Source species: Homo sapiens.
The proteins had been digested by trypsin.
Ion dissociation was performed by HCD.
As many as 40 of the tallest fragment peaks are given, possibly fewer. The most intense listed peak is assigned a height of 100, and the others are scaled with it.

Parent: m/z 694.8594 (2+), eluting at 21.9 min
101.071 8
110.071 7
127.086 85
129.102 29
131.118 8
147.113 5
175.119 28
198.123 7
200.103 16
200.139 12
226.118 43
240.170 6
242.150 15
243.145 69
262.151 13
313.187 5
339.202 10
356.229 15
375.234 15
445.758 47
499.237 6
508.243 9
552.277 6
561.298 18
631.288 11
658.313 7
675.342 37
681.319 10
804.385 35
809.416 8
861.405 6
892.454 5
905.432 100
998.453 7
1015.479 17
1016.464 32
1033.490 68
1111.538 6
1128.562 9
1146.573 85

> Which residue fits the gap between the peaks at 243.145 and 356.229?
They sit 113.084 apart, and that matches leucine or isoleucine (L/I) (residue mass 113.084).

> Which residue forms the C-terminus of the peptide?
It is arginine (R).

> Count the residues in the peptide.
It contains 12 residues.

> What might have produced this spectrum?
  [Carbamyl]-AKLQTENGELSR, secure

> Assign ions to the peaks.
  175.119 y_1
  262.151 y_2
  375.234 y_3
  561.298 y_5
  675.342 y_6
  804.385 y_7
  905.432 y_8
  1033.490 y_9
  1146.573 y_10
  243.145 b_2
  356.229 b_3
  658.313 y_6-NH3
  1015.479 y_9-H2O
  1016.464 y_9-NH3
  508.243 y_9-H2O++
  1128.562 y_10-H2O
  226.118 b_2-NH3
  339.202 b_3-NH3
  499.237 b_9-NH3++
  242.150 LQ internal
  101.071 immonium Q

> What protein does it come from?
Myosin-7 (MYH7, P12883), residues 1278 to 1289.

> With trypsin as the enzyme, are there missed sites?
No cut occurred after K2, so the count is 1.

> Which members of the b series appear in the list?
b2 and b3.